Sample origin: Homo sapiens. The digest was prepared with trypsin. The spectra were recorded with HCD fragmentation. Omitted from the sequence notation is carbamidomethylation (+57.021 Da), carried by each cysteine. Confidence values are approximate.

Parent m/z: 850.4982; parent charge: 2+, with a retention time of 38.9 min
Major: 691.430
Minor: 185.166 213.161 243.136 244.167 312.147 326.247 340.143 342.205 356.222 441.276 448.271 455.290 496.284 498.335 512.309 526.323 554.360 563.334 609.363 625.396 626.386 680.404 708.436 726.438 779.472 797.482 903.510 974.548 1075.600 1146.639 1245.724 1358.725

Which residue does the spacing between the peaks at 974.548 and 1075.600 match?
The gap is 101.052, which matches threonine (T), residue mass 101.048.

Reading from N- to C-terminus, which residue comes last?
K = lysine.

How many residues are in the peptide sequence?
Residue count: 16.

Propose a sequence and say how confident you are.
VLLEVATAPDPPPRPK (prob. 99%)

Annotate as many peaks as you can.
691.43 is y6 | 455.29 is b4 | 1146.64 is y11 | 779.47 is b8-H2O | 213.16 is b2 | 903.51 is y8 | 625.40 is b6 | 1075.60 is y10 | 797.48 is b8 | 708.44 is b7-H2O | 974.55 is y9 | 185.17 is a2 | 326.25 is b3 | 448.27 is int. PPPR | 356.22 is int. LLE | 342.21 is int. LEV | 243.14 is int. LE | 554.36 is b5 | 726.44 is b7 | 244.17 is y2

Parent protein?
Helicase SRCAP (SRCAP, Q6ZRS2), residues 973 to 988.

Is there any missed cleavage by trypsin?
The peptide contains none.